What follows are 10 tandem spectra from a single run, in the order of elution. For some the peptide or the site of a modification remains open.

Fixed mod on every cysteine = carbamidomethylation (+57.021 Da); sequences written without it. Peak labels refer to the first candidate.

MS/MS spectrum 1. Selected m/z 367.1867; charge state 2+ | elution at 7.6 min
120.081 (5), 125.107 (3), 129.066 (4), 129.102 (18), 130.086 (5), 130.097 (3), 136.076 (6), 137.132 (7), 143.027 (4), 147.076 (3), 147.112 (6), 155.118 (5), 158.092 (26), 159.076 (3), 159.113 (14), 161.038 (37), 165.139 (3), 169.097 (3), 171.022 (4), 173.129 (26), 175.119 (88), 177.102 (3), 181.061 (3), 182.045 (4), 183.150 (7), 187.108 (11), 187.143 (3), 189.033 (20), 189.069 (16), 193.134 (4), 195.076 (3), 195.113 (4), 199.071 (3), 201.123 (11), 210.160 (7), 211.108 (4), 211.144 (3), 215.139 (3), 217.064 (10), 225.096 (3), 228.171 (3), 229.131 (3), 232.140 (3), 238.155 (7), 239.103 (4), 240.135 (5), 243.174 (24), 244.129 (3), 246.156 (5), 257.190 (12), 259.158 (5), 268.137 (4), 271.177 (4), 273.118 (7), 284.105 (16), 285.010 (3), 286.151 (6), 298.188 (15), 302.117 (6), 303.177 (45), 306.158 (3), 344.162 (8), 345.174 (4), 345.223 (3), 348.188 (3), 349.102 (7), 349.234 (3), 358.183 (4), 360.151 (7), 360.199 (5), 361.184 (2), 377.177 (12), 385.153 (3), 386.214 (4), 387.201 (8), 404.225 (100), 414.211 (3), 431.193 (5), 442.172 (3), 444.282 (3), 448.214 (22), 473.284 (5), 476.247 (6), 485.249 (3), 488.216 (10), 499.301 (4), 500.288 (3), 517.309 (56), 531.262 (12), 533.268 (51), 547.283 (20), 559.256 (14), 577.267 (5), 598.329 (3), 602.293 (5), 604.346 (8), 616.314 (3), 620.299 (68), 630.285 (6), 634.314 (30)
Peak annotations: 175.119 is y1 | 246.156 is y2 | 303.177 is y3 | 404.225 is y4 | 517.309 is y5 | 259.158 is y5^2 | 217.064 is b2 | 431.193 is b4 | 488.216 is b5 | 559.256 is b6 | 158.092 is y1-NH3 | 229.131 is y2-NH3 | 286.151 is y3-NH3 | 386.214 is y4-H2O | 387.201 is y4-NH3 | 499.301 is y5-H2O | 500.288 is y5-NH3 | 189.069 is a2 | 531.262 is a6 | 358.183 is prec-H2O^2
Proposed sequence: M[Oxidation]S[Dehydrated]LTGAR [90%]
Modifications: oxidation on M1 and dehydration on S2
Chemical formula: C29H52N10O10S
Bond coverage: 5 of 6
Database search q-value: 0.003
Protein match: Peptidase inhibitor 16 (PI16, Q6UXB8)
Organism: Homo sapiens
Stretches of unproven order: M1-S2

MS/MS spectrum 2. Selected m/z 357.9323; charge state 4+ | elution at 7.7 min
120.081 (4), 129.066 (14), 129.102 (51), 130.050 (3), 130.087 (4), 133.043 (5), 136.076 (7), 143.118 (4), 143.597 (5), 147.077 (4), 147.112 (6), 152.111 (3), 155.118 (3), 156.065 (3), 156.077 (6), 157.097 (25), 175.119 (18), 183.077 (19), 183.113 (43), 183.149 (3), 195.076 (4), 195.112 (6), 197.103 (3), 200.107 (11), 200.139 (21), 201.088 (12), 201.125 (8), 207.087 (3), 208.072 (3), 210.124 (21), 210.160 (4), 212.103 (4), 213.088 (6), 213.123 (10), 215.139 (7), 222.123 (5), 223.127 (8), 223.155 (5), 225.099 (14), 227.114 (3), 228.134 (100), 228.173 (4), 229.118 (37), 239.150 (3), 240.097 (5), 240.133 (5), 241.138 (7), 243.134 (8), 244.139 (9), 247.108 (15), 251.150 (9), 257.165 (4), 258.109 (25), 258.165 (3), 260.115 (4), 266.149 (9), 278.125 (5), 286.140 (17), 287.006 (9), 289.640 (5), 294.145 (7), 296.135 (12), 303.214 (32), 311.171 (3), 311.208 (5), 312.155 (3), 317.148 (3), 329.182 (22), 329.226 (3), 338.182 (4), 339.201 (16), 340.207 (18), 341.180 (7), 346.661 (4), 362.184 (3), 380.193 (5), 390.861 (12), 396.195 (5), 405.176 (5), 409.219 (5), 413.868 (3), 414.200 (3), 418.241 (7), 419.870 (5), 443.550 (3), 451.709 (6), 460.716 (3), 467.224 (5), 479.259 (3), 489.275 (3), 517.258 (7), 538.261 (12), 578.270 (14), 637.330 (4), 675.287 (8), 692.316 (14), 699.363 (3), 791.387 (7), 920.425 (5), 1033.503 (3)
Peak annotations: 175.119 is y1 | 303.214 is y2 | 152.111 is y2^2 | 418.241 is y3 | 578.270 is y4 | 289.640 is y4^2 | 692.316 is y5 | 346.661 is y5^2 | 791.387 is y6 | 396.195 is y6^2 | 920.425 is y7 | 460.716 is y7^2 | 1033.503 is y8 | 517.258 is y8^2 | 390.861 is y9^3 | 419.870 is y10^3 | 443.550 is y11^3 | 637.330 is b6 | 143.597 is y2-NH3^2 | 675.287 is y5-NH3 | 451.709 is y7-H2O^2 | 240.133 is b3-H2O | 143.118 is a2 | 133.043 is Imm-C(cam)
Proposed sequence: VASHLEVNCDKR with an M+1 precursor [99%]
Modifications: only the fixed ones
Chemical formula: C58H98N20O20S
Bond coverage: 11 of 11
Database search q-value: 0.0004
Protein match: Platelet glycoprotein Ib alpha chain (GP1BA, P07359)
Organism: Homo sapiens
Stretches of unproven order: none

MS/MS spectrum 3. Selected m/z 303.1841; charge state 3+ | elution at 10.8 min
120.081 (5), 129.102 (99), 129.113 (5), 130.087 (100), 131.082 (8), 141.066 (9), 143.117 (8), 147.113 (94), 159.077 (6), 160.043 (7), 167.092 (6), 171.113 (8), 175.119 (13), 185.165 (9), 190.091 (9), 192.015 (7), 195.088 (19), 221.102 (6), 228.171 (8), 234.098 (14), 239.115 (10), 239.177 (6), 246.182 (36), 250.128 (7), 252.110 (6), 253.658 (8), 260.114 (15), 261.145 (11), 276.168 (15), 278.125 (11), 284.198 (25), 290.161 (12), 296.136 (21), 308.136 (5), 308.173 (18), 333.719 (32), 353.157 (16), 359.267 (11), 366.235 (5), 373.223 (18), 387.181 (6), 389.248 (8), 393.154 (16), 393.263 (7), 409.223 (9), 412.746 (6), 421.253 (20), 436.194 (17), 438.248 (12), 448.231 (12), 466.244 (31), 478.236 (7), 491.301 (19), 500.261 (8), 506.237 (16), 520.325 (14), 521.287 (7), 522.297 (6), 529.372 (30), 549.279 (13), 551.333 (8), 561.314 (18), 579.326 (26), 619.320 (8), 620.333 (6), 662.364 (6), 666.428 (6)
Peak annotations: 147.113 is y1 | 246.182 is y2 | 359.267 is y3 | 529.372 is y5 | 666.428 is y6 | 333.719 is y6^2 | 159.077 is b2 | 190.091 is b4^2 | 436.194 is b5 | 549.279 is b6 | 662.364 is b7 | 129.102 is y1-H2O | 130.087 is y1-NH3 | 228.171 is y2-H2O | 366.235 is y7-H2O^2 | 141.066 is b2-H2O | 131.082 is a2 | 521.287 is a6 | 260.114 is int GT[Dehydrated]H-H2O | 278.125 is int GT[Dehydrated]H | 284.198 is int GLL | 308.173 is int HGL | 421.253 is int HGLL
Proposed sequence: TGT[Dehydrated]HGLLVK [45%]; else T[Dehydrated]GTHGLLVK [40%]
Localization is not certain.
Protein match: Alpha-2-macroglobulin (A2M, P01023)
Organism: Homo sapiens

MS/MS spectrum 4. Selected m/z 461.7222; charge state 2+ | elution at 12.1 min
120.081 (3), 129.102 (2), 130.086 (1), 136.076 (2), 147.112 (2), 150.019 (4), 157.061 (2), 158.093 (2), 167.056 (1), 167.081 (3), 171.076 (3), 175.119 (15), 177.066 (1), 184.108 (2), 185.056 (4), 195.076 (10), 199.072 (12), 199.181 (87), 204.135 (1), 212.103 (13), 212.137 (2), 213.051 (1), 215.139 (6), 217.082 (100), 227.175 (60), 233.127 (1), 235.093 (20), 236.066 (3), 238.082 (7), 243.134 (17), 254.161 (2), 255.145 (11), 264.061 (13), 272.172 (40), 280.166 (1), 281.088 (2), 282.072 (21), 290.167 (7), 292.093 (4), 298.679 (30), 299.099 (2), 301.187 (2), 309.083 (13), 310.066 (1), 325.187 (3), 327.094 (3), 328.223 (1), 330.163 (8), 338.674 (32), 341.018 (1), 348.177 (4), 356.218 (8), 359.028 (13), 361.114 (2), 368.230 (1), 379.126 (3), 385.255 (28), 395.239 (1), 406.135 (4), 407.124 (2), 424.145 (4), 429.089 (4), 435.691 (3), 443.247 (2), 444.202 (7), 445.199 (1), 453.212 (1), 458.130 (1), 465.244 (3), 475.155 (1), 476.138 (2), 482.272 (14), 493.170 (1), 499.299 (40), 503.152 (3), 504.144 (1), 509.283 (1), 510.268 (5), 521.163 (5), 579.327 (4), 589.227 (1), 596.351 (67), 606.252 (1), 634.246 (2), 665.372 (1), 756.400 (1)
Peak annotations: 175.119 is y1 | 272.172 is y2 | 385.255 is y3 | 499.299 is y4 | 596.351 is y5 | 298.679 is y5^2 | 213.051 is b2 | 327.094 is b3 | 424.145 is b4 | 158.093 is y1-NH3 | 254.161 is y2-H2O | 255.145 is y2-NH3 | 368.230 is y3-NH3 | 482.272 is y4-NH3 | 579.327 is y5-NH3 | 290.167 is y5-NH3^2 | 309.083 is b3-H2O | 310.066 is b3-NH3 | 406.135 is b4-H2O | 521.163 is b5-NH3 | 634.246 is b6-NH3 | 185.056 is a2 | 299.099 is a3 | 453.212 is prec-NH3^2 | 325.187 is int PNL
Proposed sequence: D[Dehydrated]DNPNLPR [45%]; else DD[Dehydrated]NPNLPR [45%]
Localization is not certain.
Protein match: Albumin (ALB, P02768)
Organism: Homo sapiens

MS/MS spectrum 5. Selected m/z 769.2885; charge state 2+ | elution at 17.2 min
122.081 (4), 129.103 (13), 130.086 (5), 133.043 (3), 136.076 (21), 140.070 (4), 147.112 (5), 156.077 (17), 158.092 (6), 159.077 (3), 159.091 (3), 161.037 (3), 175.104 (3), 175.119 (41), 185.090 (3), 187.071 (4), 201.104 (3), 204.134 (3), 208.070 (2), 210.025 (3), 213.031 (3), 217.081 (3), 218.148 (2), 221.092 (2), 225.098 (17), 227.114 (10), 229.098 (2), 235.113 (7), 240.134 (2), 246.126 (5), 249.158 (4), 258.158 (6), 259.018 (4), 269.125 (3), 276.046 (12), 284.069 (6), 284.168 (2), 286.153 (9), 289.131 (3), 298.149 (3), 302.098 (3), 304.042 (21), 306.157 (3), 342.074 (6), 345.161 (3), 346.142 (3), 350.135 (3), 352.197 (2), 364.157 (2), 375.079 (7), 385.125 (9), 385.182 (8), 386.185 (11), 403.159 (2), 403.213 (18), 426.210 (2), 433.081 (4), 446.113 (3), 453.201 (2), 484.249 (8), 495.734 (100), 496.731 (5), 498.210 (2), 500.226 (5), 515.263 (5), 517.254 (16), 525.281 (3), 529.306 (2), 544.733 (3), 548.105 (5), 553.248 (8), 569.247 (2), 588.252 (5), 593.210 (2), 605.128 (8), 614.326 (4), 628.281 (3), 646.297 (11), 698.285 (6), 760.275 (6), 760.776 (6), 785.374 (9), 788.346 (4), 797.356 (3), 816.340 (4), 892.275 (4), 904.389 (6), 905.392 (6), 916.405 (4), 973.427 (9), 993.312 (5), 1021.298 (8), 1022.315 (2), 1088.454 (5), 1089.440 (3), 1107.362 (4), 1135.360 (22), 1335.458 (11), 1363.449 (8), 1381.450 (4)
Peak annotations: -
Proposed sequence: no reliable match

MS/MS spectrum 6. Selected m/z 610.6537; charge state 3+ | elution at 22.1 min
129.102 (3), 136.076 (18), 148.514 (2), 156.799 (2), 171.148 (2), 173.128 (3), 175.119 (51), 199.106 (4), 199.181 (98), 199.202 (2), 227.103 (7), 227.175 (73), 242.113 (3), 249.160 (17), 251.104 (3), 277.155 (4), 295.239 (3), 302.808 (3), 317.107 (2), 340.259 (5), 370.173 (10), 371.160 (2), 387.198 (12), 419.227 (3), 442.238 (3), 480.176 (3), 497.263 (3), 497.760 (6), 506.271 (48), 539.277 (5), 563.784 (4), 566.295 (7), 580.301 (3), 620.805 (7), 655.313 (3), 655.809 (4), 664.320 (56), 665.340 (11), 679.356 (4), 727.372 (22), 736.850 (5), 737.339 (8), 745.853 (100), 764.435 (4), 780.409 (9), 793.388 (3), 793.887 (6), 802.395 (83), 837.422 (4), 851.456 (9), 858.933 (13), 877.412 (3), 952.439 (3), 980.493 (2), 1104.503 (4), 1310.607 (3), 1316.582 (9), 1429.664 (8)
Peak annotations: 175.119 is y1 | 387.198 is y3 | 727.372 is y7 | 442.238 is y8^2 | 506.271 is y9^2 | 563.784 is y10^2 | 620.805 is y11^2 | 664.320 is y12^2 | 745.853 is y13^2 | 802.395 is y14^2 | 858.933 is y15^2 | 227.175 is b2 | 340.259 is b3 | 370.173 is y3-NH3 | 497.263 is y9-H2O^2 | 497.760 is y9-NH3^2 | 1310.607 is y12-NH3 | 655.313 is y12-H2O^2 | 655.809 is y12-NH3^2 | 736.850 is y13-H2O^2 | 737.339 is y13-NH3^2 | 793.388 is y14-H2O^2 | 793.887 is y14-NH3^2 | 199.181 is a2 | 242.113 is int PSG | 249.160 is int IY-CO | 251.104 is int YS | 277.155 is int IY | 317.107 is int SNN[Deamidated] | 480.176 is int YSNN[Deamidated] | 136.076 is Imm-Y
Proposed sequence: LLIYSNN[Deamidated]QRPSGVPDR [95%]
Modifications: deamidation on N7
Chemical formula: C79H128N24O26
Bond coverage: 11 of 15
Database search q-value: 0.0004
Stretches of unproven order: P10-V13, P14-D15

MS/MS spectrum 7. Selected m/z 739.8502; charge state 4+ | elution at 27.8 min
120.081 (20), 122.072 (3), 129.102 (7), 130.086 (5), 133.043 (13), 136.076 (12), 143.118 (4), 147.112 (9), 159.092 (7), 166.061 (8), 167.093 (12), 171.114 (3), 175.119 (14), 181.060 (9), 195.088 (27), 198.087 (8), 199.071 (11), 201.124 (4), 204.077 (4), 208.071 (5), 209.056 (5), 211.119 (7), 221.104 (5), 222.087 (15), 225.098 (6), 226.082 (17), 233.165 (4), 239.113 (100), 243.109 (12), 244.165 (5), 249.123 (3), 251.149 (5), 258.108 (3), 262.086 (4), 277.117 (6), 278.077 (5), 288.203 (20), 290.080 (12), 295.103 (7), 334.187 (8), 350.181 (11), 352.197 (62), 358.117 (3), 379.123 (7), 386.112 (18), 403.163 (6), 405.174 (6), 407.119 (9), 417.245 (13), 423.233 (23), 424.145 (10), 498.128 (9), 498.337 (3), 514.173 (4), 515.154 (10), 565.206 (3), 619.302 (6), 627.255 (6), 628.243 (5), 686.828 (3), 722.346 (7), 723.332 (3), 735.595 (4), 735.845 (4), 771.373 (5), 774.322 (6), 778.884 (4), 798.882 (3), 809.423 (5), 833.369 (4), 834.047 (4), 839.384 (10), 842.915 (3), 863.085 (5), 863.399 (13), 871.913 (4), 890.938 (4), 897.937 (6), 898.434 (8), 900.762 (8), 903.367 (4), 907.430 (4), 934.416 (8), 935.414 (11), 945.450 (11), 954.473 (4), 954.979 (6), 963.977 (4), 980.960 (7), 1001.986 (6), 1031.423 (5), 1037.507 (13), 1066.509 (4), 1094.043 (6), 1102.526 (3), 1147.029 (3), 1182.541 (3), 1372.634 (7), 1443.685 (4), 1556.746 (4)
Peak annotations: -
Proposed sequence: no confident match

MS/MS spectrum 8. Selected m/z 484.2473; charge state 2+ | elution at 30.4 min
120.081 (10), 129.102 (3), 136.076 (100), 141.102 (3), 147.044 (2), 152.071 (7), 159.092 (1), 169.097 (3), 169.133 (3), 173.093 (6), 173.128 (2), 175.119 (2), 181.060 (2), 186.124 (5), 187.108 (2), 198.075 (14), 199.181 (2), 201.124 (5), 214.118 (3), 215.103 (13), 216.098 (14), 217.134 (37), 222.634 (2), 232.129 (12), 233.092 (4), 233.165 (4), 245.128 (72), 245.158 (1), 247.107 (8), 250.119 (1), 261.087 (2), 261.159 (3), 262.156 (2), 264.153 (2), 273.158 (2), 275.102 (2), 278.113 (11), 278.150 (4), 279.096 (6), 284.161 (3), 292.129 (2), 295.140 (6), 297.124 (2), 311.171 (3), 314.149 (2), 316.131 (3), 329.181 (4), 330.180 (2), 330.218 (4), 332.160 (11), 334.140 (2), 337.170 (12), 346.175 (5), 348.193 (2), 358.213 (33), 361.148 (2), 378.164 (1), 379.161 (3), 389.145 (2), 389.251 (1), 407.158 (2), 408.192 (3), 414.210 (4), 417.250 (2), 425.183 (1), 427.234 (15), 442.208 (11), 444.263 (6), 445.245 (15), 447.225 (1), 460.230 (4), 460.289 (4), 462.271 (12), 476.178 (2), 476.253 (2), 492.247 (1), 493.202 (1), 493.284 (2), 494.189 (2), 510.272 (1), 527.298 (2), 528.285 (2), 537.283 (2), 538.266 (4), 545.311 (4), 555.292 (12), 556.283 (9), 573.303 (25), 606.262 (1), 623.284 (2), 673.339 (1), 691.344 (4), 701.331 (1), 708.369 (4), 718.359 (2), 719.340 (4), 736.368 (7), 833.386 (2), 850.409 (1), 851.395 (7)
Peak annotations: 232.129 is y2 | 245.128 is b2 | 358.213 is b3 | 445.245 is b4 | 573.303 is b5 | 736.368 is b6 | 850.409 is b7 | 214.118 is y2-H2O | 215.103 is y2-NH3 | 378.164 is y3-NH3 | 427.234 is b4-H2O | 555.292 is b5-H2O | 718.359 is b6-H2O | 719.340 is b6-NH3 | 833.386 is b7-NH3 | 217.134 is a2 | 330.218 is a3 | 417.250 is a4 | 545.311 is a5 | 708.369 is a6 | 173.128 is int IS-CO | 201.124 is int IS | 216.098 is int SQ | 233.165 is int FI-CO | 250.119 is int YN-CO | 261.159 is int FI | 278.113 is int YN | 292.129 is int QY | 311.171 is int ISQ-H2O | 329.181 is int ISQ | 330.180 is int FIS-H2O | 348.193 is int FIS | 361.148 is int SQY-H2O | 379.161 is int SQY | 476.253 is int FISQ | 492.247 is int ISQY | 493.202 is int SQYN | 120.081 is Imm-F | 136.076 is Imm-Y
Proposed sequence: PFISQYNV [99%]
Modifications: none
Chemical formula: C46H66N10O13
Bond coverage: 6 of 7
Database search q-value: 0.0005
Protein match: Complement factor I (CFI, P05156)
Organism: Homo sapiens
Stretches of unproven order: P1-F2

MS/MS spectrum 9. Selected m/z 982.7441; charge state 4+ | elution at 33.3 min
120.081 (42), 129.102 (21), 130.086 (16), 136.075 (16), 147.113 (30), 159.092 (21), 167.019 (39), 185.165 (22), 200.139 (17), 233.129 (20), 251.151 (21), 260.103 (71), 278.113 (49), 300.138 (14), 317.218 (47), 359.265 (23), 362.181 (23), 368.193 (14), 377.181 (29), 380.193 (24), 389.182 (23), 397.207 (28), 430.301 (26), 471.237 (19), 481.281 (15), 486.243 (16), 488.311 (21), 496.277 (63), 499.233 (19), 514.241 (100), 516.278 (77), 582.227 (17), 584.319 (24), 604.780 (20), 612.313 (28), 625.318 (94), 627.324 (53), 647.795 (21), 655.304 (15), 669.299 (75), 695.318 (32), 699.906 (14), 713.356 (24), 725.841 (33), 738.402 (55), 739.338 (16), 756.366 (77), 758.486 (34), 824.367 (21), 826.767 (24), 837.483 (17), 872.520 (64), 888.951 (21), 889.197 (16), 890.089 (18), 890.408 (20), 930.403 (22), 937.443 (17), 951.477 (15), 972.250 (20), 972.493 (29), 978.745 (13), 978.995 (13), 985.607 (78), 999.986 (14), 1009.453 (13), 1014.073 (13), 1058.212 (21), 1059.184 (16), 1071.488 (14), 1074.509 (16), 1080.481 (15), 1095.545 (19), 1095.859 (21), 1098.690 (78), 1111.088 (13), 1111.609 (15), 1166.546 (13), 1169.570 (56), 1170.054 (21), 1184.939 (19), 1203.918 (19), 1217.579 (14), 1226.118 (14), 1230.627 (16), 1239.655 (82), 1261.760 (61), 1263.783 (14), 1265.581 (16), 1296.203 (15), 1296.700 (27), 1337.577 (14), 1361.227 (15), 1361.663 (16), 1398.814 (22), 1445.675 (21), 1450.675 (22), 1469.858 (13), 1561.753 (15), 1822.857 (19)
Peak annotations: 147.113 is y1 | 317.218 is y3 | 430.301 is y4 | 758.486 is y8 | 872.520 is y9 | 985.607 is y10 | 1098.690 is y11 | 1261.760 is y12 | 1398.814 is y13 | 699.906 is y13^2 | 1469.858 is y14 | 1014.073 is y19^2 | 1239.655 is y23^2 | 826.767 is y23^3 | 1296.203 is y24^2 | 1058.212 is y29^3 | 278.113 is b2 | 377.181 is b3 | 514.241 is b4 | 627.324 is b5 | 756.366 is b6 | 1071.488 is b9 | 604.780 is b10^2 | 1337.577 is b11 | 669.299 is b11^2 | 1450.675 is b12 | 725.841 is b12^2 | 1265.581 is b22^2 | 129.102 is y1-H2O | 130.086 is y1-NH3 | 1230.627 is y23-H2O^2 | 260.103 is b2-H2O | 486.243 is a4 | 251.151 is int HL | 362.181 is int HLE-H2O | 380.193 is int HLE | 695.318 is int PMSHEL | 120.081 is Imm-F | 136.075 is Imm-Y | 1296.700 is y24^2 M+1
Proposed sequence: [Carbamyl]-SFVHLEPMSHELPCGHTQTVQAHYILNGGTLLGLK [90%]
Modifications: carbamylation on the N-terminus
Chemical formula: C174H271N49O51S2
Bond coverage: 20 of 34
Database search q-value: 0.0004
Protein match: Alpha-2-macroglobulin (A2M, P01023)
Organism: Homo sapiens
Stretches of unproven order: S1-F2, P7-S9, P13-H16, T17-Q21, G28-L31, G33-L34

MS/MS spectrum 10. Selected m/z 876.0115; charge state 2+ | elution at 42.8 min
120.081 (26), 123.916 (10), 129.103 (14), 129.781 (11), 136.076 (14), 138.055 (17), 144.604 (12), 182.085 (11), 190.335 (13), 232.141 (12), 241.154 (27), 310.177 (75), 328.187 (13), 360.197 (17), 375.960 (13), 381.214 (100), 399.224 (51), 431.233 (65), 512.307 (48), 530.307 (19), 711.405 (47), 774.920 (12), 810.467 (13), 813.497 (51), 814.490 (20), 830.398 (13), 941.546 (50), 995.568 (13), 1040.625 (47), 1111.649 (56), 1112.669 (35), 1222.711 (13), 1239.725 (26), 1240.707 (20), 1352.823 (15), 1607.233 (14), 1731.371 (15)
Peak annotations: 232.141 is y2 | 360.197 is y3 | 431.233 is y4 | 530.307 is y5 | 813.497 is y8 | 941.546 is y9 | 1040.625 is y10 | 1111.649 is y11 | 1239.725 is y12 | 1352.823 is y13 | 241.154 is b2 | 328.187 is b3 | 399.224 is b4 | 512.307 is b5 | 711.405 is b7 | 810.467 is b8 | 995.568 is b10 | 1222.711 is y12-NH3 | 310.177 is b3-H2O | 381.214 is b4-H2O
Proposed sequence: [Formyl]-VLSALQAVQGLLVAQGR [90%]
Modifications: formylation on the N-terminus
Chemical formula: C77H135N23O23
Bond coverage: 13 of 16
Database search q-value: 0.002
Protein match: Angiotensinogen (AGT, P01019)
Organism: Homo sapiens
Stretches of unproven order: V1-L2, G16-R17

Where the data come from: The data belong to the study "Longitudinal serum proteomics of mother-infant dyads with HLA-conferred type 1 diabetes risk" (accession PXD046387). Sample source (organism): Homo sapiens. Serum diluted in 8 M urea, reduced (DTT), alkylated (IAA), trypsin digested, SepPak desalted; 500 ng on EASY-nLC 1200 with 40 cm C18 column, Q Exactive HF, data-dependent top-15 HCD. Experimental condition: material: cord blood serum; clinical group: HLA-conferred type 1 diabetes risk; time: birth. The peptides come from proteins digested with trypsin. For these measurements the instrument was Q Exactive HF and fragmentation was done by HCD.